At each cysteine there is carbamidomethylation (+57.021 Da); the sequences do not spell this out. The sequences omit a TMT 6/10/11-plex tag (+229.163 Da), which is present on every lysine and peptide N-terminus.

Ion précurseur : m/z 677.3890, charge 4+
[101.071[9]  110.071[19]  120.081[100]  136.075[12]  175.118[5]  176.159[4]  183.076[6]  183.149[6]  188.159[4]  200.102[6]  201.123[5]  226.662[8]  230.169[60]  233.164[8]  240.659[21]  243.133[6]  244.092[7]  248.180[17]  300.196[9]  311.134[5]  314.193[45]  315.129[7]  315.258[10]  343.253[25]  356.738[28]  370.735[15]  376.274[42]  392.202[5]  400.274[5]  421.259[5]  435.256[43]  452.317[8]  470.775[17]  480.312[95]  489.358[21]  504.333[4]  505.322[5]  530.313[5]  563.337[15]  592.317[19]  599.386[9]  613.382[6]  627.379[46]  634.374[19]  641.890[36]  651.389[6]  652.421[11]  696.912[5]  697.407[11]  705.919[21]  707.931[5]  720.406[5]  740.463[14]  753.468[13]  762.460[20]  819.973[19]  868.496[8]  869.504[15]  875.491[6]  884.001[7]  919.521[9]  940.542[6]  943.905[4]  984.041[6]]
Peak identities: 120.081: Imm-F; 480.312: b2+; 230.169: whole tag; 627.379: b3+; 314.193: b3++; 435.256: b5++; 376.274: y1+; 641.890: y7++; 343.253: b1+; 240.659: b2++; 705.919: y8++; 489.358: y2+; 762.460: y9++; 110.071: Imm-H; 592.317: b8++; 819.973: y10++; 470.775: b6++; 869.504: b5+; 370.735: b4++; 740.463: b4+; 753.468: y4+; 136.075: Imm-Y; 652.421: y3+; 697.407: y8-NH3++; 315.258: a1+; 599.386: a3+; 919.521: y12++; 101.071: Imm-Q; 452.317: a2+; 868.496: y5+; 884.001: y11++; 244.092: int QD; 315.129: int AQD; 984.041: y13++; 200.102: int AQ; 875.491: y11-NH3++; 940.542: b6+; 613.382: y6++; 243.133: int IE; 530.313: int GKD; 696.912: y8-H2O++
Peptide call: IHFIEAQDLQGKDTYLK 99%
Bond coverage: 16 of 16; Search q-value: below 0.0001; Order not fixed by the main ion series: none

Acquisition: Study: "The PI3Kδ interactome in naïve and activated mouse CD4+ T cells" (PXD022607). The biological source of the sample is Mus musculus. Conditions of this sample: material: CD4+ T cell blasts; extract: streptavidin affinity purification; mixed: p110δ-AviTag vs control pull-down, unstimulated vs TCR-stimulated. Enzyme used for proteolysis: trypsin. MS instrument: Q Exactive Plus | fragmentation: HCD.